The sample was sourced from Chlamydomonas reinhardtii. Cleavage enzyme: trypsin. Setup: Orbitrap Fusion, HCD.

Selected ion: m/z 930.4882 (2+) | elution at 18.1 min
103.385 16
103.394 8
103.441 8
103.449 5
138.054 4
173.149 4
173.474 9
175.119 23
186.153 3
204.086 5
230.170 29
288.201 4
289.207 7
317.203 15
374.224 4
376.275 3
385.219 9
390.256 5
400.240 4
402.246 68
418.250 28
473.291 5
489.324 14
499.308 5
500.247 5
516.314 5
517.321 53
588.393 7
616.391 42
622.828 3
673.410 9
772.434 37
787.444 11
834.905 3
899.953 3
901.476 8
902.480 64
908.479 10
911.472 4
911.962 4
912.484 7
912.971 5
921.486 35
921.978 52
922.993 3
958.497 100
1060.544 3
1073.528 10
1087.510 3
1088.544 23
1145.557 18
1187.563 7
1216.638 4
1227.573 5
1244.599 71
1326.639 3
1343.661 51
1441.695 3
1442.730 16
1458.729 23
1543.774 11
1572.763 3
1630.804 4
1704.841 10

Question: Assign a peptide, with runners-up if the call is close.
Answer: (+229.16)-STVVGNDGEGVVDNIR
Est. probability: 99%

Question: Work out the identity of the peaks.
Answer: 175.119 [y1], 230.170 [whole tag], 288.201 [y2], 289.207 [a1], 317.203 [b1], 385.219 [y3-NH3], 390.256 [a2], 400.240 [b2-H2O], 402.246 [y3], 418.250 [b2], 489.324 [a3], 499.308 [b3-H2O], 500.247 [y4-NH3], 517.321 [b3], 588.393 [a4], 616.391 [b4], 673.410 [b5], 772.434 [y7], 787.444 [b6], 901.476 [y8], 902.480 [b7], 921.486 [prec-H2O²⁺], 921.978 [prec-NH3²⁺], 958.497 [y9], 1060.544 [a9], 1073.528 [y10], 1088.544 [b9], 1145.557 [b10], 1187.563 [y11], 1227.573 [y12-NH3], 1244.599 [y12], 1326.639 [y13-NH3], 1343.661 [y13], 1441.695 [b13-NH3], 1442.730 [y14], 1458.729 [b13], 1543.774 [y15], 1572.763 [b14]

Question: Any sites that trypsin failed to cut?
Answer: There are none.

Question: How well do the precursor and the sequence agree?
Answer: Error +1.7 ppm vs. calculated m/z 930.4867.